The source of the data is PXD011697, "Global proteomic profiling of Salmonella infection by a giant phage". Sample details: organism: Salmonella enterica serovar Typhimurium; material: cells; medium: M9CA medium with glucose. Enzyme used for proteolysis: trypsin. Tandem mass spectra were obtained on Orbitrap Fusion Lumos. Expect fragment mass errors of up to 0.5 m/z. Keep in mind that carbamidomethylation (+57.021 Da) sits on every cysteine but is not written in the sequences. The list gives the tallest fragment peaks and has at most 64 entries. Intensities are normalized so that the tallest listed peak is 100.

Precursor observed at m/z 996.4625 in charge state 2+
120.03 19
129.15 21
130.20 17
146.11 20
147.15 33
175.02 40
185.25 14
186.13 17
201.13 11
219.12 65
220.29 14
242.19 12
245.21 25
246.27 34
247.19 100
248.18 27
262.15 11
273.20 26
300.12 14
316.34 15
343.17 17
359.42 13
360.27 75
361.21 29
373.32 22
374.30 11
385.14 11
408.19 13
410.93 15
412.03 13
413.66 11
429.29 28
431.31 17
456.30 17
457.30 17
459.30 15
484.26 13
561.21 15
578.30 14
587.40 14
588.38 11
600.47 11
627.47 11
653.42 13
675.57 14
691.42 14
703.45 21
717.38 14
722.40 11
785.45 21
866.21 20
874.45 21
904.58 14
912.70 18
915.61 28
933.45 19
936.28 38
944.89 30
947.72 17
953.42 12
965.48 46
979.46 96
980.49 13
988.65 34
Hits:
#1 VFIAEDLGCHM(+15.99)DEVNVK | 99%
Theoretical neutral mass: 1990.9128 Da | Error: -1.2 ppm | Bonds covered: 7 of 16 | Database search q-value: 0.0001 | Precursor neutral mass: 1990.910 Da
Assignments:
ion	m/z
imm F	120.03
y1-H2O	129.15
y1	147.15
a2	219.12
y2	246.27
b2	247.19
y3 or b3	360.27
b4	431.31
y4	459.30
y5	588.38
y6	703.45